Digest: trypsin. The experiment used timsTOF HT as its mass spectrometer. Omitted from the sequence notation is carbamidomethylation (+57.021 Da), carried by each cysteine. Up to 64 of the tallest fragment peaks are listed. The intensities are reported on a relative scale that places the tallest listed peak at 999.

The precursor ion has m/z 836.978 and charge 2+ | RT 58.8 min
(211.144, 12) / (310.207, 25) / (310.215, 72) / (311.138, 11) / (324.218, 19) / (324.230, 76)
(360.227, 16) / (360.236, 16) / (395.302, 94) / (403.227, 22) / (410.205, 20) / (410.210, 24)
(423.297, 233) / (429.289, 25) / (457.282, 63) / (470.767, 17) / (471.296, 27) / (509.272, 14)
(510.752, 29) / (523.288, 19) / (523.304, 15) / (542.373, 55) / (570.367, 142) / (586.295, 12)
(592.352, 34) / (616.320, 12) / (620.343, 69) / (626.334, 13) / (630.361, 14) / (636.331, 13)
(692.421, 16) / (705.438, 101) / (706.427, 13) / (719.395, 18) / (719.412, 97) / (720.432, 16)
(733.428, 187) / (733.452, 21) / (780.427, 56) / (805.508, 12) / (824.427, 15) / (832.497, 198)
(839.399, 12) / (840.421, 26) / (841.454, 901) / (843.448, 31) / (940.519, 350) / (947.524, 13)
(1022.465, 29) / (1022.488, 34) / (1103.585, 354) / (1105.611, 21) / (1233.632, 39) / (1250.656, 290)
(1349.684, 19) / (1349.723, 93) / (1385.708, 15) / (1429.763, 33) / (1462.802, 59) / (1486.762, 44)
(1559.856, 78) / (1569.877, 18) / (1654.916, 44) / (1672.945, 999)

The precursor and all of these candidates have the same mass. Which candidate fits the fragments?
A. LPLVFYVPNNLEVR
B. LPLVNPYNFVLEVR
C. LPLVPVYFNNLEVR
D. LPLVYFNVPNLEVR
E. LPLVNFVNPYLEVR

Option A. Matched b and y fragment ions: 17 for A, 9 for B, 10 for C, 13 for D and 9 for E.

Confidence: 99%
Fragment annotation:
mz,ion
211.14,b2
310.22,internal-PLV
311.14,internal-FY
324.23,b3
360.23,internal-LVF
395.30,a4
403.23,y3
410.21,internal-VFY
423.30,b4
457.28,internal-PLVF
470.77,y8(2+)
509.27,internal-VFYV
542.37,a5
570.37,b5
620.34,internal-PLVFY
630.36,y5
705.44,a6
719.41,internal-PLVFYV
733.43,b6
780.43,y13(2+)
824.43,y7-NH3
832.50,b7
841.45,y7
940.52,y8
1103.59,y9
1233.63,y10-NH3
1250.66,y10
1349.72,y11
1462.80,y12
1559.86,y13
1672.95,p